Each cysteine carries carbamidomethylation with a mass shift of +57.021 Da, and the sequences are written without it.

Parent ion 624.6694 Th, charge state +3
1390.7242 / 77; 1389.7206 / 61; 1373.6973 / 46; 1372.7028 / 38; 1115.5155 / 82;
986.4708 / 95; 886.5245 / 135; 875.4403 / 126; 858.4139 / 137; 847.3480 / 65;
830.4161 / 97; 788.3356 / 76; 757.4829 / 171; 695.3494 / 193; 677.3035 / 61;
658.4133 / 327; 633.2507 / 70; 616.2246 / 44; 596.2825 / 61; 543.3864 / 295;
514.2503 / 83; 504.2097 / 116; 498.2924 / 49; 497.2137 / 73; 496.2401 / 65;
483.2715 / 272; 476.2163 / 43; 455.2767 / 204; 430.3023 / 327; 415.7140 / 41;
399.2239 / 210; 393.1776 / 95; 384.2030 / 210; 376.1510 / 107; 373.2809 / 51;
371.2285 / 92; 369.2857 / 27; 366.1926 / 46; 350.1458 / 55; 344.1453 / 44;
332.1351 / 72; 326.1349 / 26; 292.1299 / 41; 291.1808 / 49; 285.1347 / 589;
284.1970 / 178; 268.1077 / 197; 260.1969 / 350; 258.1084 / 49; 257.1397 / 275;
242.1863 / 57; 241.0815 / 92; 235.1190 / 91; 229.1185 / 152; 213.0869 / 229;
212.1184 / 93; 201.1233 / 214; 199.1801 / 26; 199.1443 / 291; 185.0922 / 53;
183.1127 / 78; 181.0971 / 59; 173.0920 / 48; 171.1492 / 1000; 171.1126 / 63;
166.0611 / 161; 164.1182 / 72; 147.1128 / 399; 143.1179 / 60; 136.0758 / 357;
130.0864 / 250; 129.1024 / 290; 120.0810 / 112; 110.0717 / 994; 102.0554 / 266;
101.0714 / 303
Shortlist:
1. VVFHPDYQEVDIGLIK, probability 99%
Calculated mass: 1870.9829 Da | Mass error: +1.9 ppm | Explained intensity: 84% | Bond coverage: 12 of 15 | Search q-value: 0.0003 | Organism: Equus caballus
Labelled peaks: {"171.1492": "a2", "110.0717": "imm H", "285.1347": "internal FH", "147.1128": "y1", "136.0758": "imm Y", "260.1969": "y2", "658.4133": "y6", "430.3023": "y4", "101.0714": "imm Q", "543.3864": "y5", "199.1443": "b2", "129.1024": "y1-H2O", "257.1397": "internal FH-CO", "483.2715": "b4", "102.0554": "imm E", "130.0864": "y1-NH3", "213.0869": "internal PD", "201.1233": "internal EV-CO", "384.2030": "internal VFH", "399.2239": "internal DIGL", "455.2767": "a4", "695.3494": "b6", "284.1970": "internal IGL", "757.4829": "y7", "229.1185": "internal EV", "858.4139": "b7", "886.5245": "y8", "504.2097": "internal PDYQ", "120.0810": "imm F", "376.1510": "internal PDY", "830.4161": "a7", "986.4708": "b8", "235.1190": "internal HP", "1115.5155": "b9", "1390.7242": "y12 M+1", "497.2137": "internal FHPD", "633.2507": "internal PDYQE", "171.1126": "internal IG", "1389.7206": "y12", "143.1179": "internal IG-CO", "242.1863": "y2-H2O", "350.1458": "internal HPD", "185.0922": "internal PD-CO", "373.2809": "y3", "258.1084": "internal QE", "1373.6973": "y12-NH3 M+1", "344.1453": "internal EVD", "292.1299": "internal YQ", "1372.7028": "y12-NH3", "326.1349": "internal EVD-H2O"}

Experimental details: The sample was sourced from Equus caballus. Conditions of this sample: material: synovial fluid; extract: native (no depletion). Digestion was done with trypsin. The mass spectrometer was Q Exactive.